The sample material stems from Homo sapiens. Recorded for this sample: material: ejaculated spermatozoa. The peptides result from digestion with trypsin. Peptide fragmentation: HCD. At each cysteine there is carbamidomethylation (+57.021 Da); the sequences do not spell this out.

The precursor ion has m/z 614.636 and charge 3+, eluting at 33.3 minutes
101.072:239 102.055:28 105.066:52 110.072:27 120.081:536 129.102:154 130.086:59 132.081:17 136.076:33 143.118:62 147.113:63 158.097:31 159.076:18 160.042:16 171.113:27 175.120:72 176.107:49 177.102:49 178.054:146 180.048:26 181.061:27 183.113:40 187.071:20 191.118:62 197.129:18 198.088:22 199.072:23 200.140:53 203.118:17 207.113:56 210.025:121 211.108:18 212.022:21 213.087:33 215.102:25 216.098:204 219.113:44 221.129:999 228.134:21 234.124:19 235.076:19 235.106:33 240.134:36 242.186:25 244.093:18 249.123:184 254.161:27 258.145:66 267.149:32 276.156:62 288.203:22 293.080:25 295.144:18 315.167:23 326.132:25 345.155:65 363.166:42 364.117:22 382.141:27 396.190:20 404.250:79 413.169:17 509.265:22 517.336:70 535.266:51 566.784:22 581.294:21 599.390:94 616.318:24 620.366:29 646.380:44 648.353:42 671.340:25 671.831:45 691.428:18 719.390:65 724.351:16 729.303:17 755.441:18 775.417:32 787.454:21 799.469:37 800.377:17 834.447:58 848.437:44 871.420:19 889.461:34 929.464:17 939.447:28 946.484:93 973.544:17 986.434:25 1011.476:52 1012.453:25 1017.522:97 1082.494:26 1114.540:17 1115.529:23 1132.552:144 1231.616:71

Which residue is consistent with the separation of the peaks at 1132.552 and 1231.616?
The gap amounts to 99.064; the matching residue is valine (V) at residue mass 99.068.

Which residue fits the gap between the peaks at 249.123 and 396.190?
The peaks are 147.067 apart, matching phenylalanine (F) with residue mass 147.068.

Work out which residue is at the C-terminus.
K = lysine.

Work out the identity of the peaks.
* 147.113 = y1 +K
* 276.156 = y2 +E
* 404.250 = y3 +K
* 517.336 = y4 +L
* 646.380 = y5 +E
* 775.417 = y6 +E
* 889.461 = y7 +N
* 946.484 = y8 +G
* 1017.522 = y9 +A
* 509.265 = y9++
* 1132.552 = y10 +D
* 566.784 = y10++
* 1231.616 = y11 +V
* 616.318 = y11++
* 249.123 = b2 +TF
* 396.190 = b3 +F
* 129.102 = y1-H2O
* 130.086 = y1-NH3
* 258.145 = y2-H2O
* 929.464 = y8-NH3
* 1114.540 = y10-H2O
* 1115.529 = y10-NH3
* 671.340 = y12-H2O++
* 671.831 = y12-NH3++
* 221.129 = a2
* 159.076 = internal DA-CO
* 187.071 = internal DA
* 198.088 = internal SQ-H2O
* 200.140 = internal QV-CO
* 207.113 = internal FS-CO
* 215.102 = internal VD
* 216.098 = internal SQ
* 228.134 = internal QV
* 235.106 = internal FS
* 242.186 = internal LK
* 244.093 = internal NE
* 267.149 = internal FF-CO
* 295.144 = internal FF
* 315.167 = internal SQV
* 345.155 = internal FSQ-H2O
* 363.166 = internal FSQ
* 101.072 = imm(Q)
* 102.055 = imm(E)
* 120.081 = imm(F)

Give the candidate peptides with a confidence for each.
TFFSQVDAGNEELKEK (high)